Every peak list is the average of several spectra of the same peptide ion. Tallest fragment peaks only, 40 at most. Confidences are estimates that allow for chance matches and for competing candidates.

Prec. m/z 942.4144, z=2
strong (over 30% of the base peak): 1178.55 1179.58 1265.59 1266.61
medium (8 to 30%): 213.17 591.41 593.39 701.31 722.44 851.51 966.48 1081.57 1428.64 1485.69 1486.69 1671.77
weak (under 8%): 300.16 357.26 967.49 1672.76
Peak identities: y5 593.39 | y6 +E 722.44 | y7 +E 851.51 | y8 +D 966.48 | y9 +D 1081.57 | y10 +P 1178.55 | y11 +S 1265.59 | y12 +Y 1428.64 | y13 +G 1485.69 | y15 +GE 1671.77 | b2 +VL 213.17 | a6 591.41 | y8 isotope 967.49 | y10 isotope 1179.58 | y11 isotope 1266.61 | y13 isotope 1486.69 | y15 isotope 1672.76
Proposed peptides:
1. VLGEGYSPDDEEDMTVK	99%
Mods: none
Theoretical neutral mass: 1882.8142 Da
Order taken from the database: V1-L2, G3-E4, D13-K17

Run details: Sample organism: Zea mays. Fragmentation | HCD. Fragment masses are of low resolution, good to about 0.5 m/z.